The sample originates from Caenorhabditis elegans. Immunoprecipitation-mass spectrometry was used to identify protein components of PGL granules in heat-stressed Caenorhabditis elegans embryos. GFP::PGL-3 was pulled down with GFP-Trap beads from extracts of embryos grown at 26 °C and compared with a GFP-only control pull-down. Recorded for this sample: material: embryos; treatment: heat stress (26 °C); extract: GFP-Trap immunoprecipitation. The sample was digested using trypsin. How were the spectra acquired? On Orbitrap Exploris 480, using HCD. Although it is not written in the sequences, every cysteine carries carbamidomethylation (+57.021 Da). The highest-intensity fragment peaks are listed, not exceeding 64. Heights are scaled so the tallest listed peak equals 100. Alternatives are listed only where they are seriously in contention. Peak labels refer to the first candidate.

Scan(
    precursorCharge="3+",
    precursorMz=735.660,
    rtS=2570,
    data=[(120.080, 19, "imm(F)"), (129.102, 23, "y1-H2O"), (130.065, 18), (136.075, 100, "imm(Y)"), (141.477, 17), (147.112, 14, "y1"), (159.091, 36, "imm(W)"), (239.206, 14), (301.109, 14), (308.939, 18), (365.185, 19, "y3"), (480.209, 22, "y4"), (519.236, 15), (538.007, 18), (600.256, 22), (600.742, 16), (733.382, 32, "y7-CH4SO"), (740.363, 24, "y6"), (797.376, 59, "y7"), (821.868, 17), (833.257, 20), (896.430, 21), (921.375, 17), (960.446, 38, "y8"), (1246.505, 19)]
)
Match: EKNEHEEWYYGFIDAM(ox)K
How sure: probable
Backbone bonds with an ion: 6 of 16
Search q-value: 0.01
Source protein: Helicase ATP-binding domain-containing protein (drh-3, Q93413)
Protein positions: 282-298
Protein's organism: Caenorhabditis elegans